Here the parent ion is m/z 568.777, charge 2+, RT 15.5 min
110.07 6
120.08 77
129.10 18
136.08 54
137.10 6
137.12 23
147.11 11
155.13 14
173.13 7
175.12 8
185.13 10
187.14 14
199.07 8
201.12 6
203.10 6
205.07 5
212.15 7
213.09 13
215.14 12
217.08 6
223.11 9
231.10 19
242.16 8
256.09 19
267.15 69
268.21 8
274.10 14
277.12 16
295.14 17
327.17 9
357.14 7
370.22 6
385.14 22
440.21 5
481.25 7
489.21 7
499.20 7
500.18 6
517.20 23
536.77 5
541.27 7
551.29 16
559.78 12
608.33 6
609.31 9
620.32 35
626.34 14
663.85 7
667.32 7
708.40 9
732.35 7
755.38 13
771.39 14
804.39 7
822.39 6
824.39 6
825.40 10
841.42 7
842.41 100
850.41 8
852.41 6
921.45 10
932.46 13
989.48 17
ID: FFSEQQQSK(+8.01) [0.99]
Mods: a heavy SILAC label on K9
Matched intensity: 44%
Backbone bonds with an ion: 7 of 8
Protein match: Protein PRRC2C (PRRC2C, Q9Y520)
Neutral mass: 1135.539 Da
Peaks accounted for:
ion	m/z
y1	155.13
y2	242.16
y3	370.22
y5	626.34
y6	755.38
y7	842.41
y8	989.48
b2	295.14
y1-18	137.12
y4-17	481.25
y5-18	608.33
y5-17	609.31
y7-18	824.39
a2	267.15
precursor-18^2+	559.78
internal-SE-18	199.07
internal-SE	217.08
imm. F	120.08

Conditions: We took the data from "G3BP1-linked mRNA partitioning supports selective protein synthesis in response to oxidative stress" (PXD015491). The sample comes from Homo sapiens. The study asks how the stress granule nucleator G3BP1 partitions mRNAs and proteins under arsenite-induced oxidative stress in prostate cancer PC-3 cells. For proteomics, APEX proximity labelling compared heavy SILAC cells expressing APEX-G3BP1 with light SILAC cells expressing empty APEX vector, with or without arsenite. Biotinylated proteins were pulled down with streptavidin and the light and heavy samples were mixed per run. Sample conditions: strain: PC-3; material: cells; extract: streptavidin pull-down of APEX-biotinylated proteins; silac mix: light empty-vector APEX control and heavy APEX-G3BP1. Peptides were generated by digestion with trypsin. These are HCD spectra acquired on Orbitrap Fusion Lumos.